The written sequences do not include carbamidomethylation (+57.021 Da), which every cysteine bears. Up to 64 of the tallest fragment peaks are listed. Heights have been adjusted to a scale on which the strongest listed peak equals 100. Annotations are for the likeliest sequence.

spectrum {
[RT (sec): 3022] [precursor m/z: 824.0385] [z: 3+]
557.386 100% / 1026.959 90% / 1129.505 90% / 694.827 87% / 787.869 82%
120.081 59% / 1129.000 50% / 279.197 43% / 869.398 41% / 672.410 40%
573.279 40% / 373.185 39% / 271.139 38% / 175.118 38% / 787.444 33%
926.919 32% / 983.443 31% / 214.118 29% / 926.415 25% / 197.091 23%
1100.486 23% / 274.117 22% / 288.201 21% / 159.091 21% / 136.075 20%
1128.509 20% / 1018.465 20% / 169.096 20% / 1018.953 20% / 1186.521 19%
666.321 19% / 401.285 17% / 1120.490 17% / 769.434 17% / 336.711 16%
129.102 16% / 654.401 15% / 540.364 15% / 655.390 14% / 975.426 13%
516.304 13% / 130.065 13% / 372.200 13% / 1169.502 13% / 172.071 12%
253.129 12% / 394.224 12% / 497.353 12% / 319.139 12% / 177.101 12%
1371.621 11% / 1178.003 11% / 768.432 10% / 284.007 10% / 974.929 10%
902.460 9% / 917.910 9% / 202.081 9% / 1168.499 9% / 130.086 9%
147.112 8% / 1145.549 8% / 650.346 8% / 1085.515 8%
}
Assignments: 175.118 is y1 +R; 288.201 is y2 +L; 557.386 is y4 +LR; 279.197 is y4++; 672.410 is y5 +D; 336.711 is y5++; 787.444 is y6 +D; 394.224 is y6++; 902.460 is y7 +D; 1145.549 is y10 +GGE; 573.279 is y10++; 666.321 is y11++ +W; 694.827 is y12++ +G; 787.869 is y13++ +W; 869.398 is y14++ +Y; 926.415 is y15++ +N; 983.443 is y16++ +N; 1026.959 is y17++ +S; 1100.486 is y18++ +F; 1129.000 is y19++ +G; 214.118 is b2 +VN; 271.139 is b3 +G; 540.364 is y4-NH3; 654.401 is y5-H2O; 655.390 is y5-NH3; 769.434 is y6-H2O; 1371.621 is y12-NH3; 917.910 is y15-NH3++; 974.929 is y16-NH3++; 1120.490 is y19-NH3++; 197.091 is b2-NH3; 253.129 is b3-H2O; 172.071 is internal NG; 202.081 is internal SN; 319.139 is internal NGF; 120.081 is imm F; 136.075 is imm Y; 159.091 is imm W; 926.919 is y15++ isotope; 975.426 is y16-NH3++ isotope; 1129.505 is y19++ isotope
Best candidate: VNGFSNNYWGWGGEDDDLRLR, near certain
Mods: none | Cleavages seen: 16 of 20 | Protein: Beta-1,4-galactosyltransferase 4 (B4GALT4, O60513)

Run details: Organism of origin: Homo sapiens. Protease for the digest: trypsin. How were the ions fragmented? By HCD.